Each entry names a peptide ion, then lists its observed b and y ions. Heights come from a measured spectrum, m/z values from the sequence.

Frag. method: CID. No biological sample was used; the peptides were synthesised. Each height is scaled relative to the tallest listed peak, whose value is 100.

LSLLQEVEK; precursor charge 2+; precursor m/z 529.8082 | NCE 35
201.123 | 24% (b2)
276.155 | 8% (y2)
314.207 | 21% (b3)
375.224 | 9% (y3)
427.292 | 20% (b4)
429.750 | 53% (y7(2+))
473.266 | 6% (y8(2+))
504.266 | 29% (y4)
555.350 | 9% (b5)
632.325 | 96% (y5)
684.393 | 4% (b6)
745.409 | 90% (y6)
783.461 | 8% (b7)
858.493 | 100% (y7)
912.504 | 14% (b8)
945.525 | 30% (y8)

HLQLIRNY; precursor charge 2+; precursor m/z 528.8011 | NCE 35
182.081 | 3% (y1)
246.650 | 3% (b4(2+))
251.150 | 64% (b2)
283.158 | 3% (y4(2+))
296.124 | 2% (y2)
381.243 | 6% (b6(2+))
438.264 | 24% (b7(2+))
452.225 | 9% (y3)
492.293 | 8% (b4)
565.309 | 15% (y4)
605.377 | 7% (b5)
761.478 | 7% (b6)
806.452 | 100% (y6)
875.521 | 3% (b7)

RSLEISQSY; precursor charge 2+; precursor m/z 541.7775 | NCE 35
182.081 | 26% (y1)
269.113 | 53% (y2)
357.224 | 4% (b3)
397.172 | 10% (y3)
407.725 | 2% (b7(2+))
451.241 | 70% (b8(2+))
484.204 | 68% (y4)
486.267 | 20% (b4)
597.288 | 13% (y5)
599.351 | 100% (b5)
686.383 | 19% (b6)
726.330 | 3% (y6)
814.442 | 84% (b7)
901.474 | 55% (b8)

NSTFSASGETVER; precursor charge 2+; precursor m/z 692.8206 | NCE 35
202.082 | 4% (b2)
303.130 | 4% (b3)
304.162 | 12% (y2)
389.190 | 1% (y7(2+))
403.230 | 9% (y3)
450.198 | 6% (b4)
504.278 | 36% (y4)
537.230 | 8% (b5)
541.759 | 4% (y10(2+))
592.283 | 26% (y11(2+))
608.267 | 13% (b6)
633.320 | 12% (y5)
635.799 | 10% (y12(2+))
752.321 | 2% (b8)
777.374 | 86% (y7)
848.411 | 40% (y8)
881.364 | 13% (b9)
935.443 | 100% (y9)
982.411 | 6% (b10)
1081.480 | 7% (b11)
1082.511 | 65% (y10)
1183.559 | 23% (y11)
1210.522 | 7% (b12)

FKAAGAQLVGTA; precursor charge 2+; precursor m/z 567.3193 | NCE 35
191.103 | 4% (y2)
248.124 | 14% (y3)
276.171 | 13% (b2)
337.685 | 1% (b7(2+))
347.208 | 12% (b3)
394.227 | 5% (b8(2+))
418.245 | 17% (b4)
443.761 | 12% (b9(2+))
460.277 | 13% (y5)
472.272 | 4% (b10(2+))
475.266 | 9% (b5)
493.785 | 5% (y11(2+))
522.795 | 62% (b11(2+))
546.303 | 57% (b6)
588.335 | 25% (y6)
659.372 | 5% (y7)
674.362 | 19% (b7)
716.394 | 12% (y8)
787.446 | 48% (b8)
858.468 | 18% (y10)
886.515 | 100% (b9)
943.536 | 21% (b10)
986.563 | 1% (y11)

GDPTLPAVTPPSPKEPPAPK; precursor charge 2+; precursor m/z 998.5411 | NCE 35
484.240 | 8% (b5)
509.308 | 13% (y5)
572.822 | 3% (y11(2+))
623.346 | 2% (y12(2+))
652.330 | 1% (b7)
751.398 | 11% (b8)
756.925 | 43% (y15(2+))
813.467 | 4% (y16(2+))
852.446 | 17% (b9)
863.499 | 3% (y8)
912.517 | 100% (y18(2+))
950.531 | 2% (y9)
1047.583 | 3% (y10)
1144.636 | 46% (y11)
1245.684 | 22% (y12)
1344.752 | 3% (y13)
1415.789 | 1% (y14)
1487.774 | 9% (b15)
1512.842 | 26% (y15)
1752.917 | 2% (b18)

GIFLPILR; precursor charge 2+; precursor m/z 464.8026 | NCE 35
171.113 | 10% (b2)
175.119 | 14% (y1)
249.674 | 2% (y4(2+))
288.203 | 3% (y2)
306.216 | 2% (y5(2+))
318.181 | 26% (b3)
379.750 | 33% (y6(2+))
401.287 | 17% (y3)
431.265 | 61% (b4)
436.292 | 26% (y7(2+))
498.340 | 100% (y4)
528.318 | 2% (b5)
611.424 | 24% (y5)
641.402 | 3% (b6)
754.486 | 1% (b7)
758.492 | 62% (y6)
871.576 | 2% (y7)

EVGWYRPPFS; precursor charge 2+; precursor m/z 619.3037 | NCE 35
229.118 | 2% (b2)
286.140 | 1% (b3)
444.722 | 9% (b7(2+))
472.219 | 17% (b4)
505.248 | 2% (y8(2+))
554.782 | 2% (y9(2+))
603.325 | 100% (y5)
635.282 | 16% (b5)
766.388 | 64% (y6)
952.468 | 2% (y7)
1009.489 | 11% (y8)

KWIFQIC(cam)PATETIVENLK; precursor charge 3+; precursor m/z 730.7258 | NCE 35
260.197 | 1% (y2)
352.200 | 2% (b5(2+))
358.221 | 1% (y6(2+))
374.240 | 11% (y3)
408.742 | 4% (b6(2+))
428.266 | 8% (b3)
473.266 | 2% (y8(2+))
488.757 | 18% (b7(2+))
503.282 | 29% (y4)
523.790 | 4% (y9(2+))
537.284 | 2% (b8(2+))
559.309 | 8% (y10(2+))
572.802 | 9% (b9(2+))
575.334 | 10% (b4)
602.351 | 100% (y5)
607.835 | 42% (y11(2+))
623.326 | 11% (b10(2+))
687.850 | 53% (y12(2+))
703.393 | 30% (b5)
715.435 | 33% (y6)
738.371 | 7% (b12(2+))
744.392 | 2% (y13(2+))
794.913 | 31% (b13(2+))
808.422 | 5% (y14(2+))
816.483 | 65% (y7)
844.447 | 22% (b14(2+))
881.956 | 3% (y15(2+))
908.969 | 21% (b15(2+))
938.498 | 2% (y16(2+))
945.525 | 17% (y8)
965.990 | 10% (b16(2+))
976.507 | 32% (b7)
1022.532 | 17% (b17(2+))
1031.537 | 3% (y17(2+))
1046.573 | 19% (y9)
1117.610 | 6% (y10)
1144.597 | 9% (b9)
1214.663 | 14% (y11)
1245.645 | 3% (b10)
1374.688 | 2% (b11)